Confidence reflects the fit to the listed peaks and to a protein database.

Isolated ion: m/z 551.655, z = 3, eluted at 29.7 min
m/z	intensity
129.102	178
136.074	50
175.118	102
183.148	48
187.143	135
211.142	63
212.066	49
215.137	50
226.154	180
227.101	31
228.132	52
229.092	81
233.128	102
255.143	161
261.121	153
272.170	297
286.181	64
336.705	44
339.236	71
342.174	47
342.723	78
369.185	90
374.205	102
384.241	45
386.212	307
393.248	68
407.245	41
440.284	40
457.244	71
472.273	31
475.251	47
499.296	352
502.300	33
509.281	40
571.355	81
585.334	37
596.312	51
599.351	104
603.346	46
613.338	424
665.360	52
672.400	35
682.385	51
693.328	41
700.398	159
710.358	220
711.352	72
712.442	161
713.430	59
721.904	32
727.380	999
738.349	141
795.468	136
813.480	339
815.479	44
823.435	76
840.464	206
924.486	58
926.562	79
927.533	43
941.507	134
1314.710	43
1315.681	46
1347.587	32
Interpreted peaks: 175.118 (y1) | 272.170 (y2) | 386.212 (y3) | 499.296 (y4) | 613.338 (y5) | 727.380 (y6) | 840.464 (y7) | 941.507 (y8) | 1314.710 (y11) | 721.904 (y12 2+) | 211.142 (b2) | 339.236 (b3) | 599.351 (b5) | 712.442 (b6) | 813.480 (b7) | 407.245 (b7 2+) | 926.562 (b8) | 255.143 (y2-NH3) | 369.185 (y3-NH3) | 596.312 (y5-NH3) | 710.358 (y6-NH3) | 823.435 (y7-NH3) | 924.486 (y8-NH3) | 795.468 (b7-H2O) | 682.385 (b12-H2O 2+) | 183.148 (a2) | 571.355 (a5) | 187.143 (internal IT-CO) | 215.137 (internal IT) | 226.154 (internal PK) | 228.132 (internal IN) | 229.092 (internal NN) | 233.128 (internal PY-CO) | 261.121 (internal PY) | 342.174 (internal INN) | 374.205 (internal PYI) | 475.251 (internal PYIT) | 502.300 (internal KPYI) | 700.398 (internal PKPYIT) | 136.074 (imm Y)
Possible sequences: {"LPKPYITINNLNPR": "99%"}
Mods: none; Elemental formula: C76H125N21O20; Share of listed intensity explained: 81%; Bond coverage: 11 of 13; Precursor neutral mass: 1651.943 Da; Order taken from the database: L1-P2, P4-Y5

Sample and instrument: Source species: Homo sapiens. Sample details: material: serum; clinical group: HLA-conferred type 1 diabetes risk; time: time of delivery. The protein sample was treated with trypsin for digestion. The fragmentation method was HCD, and the measurements were made on Q Exactive HF.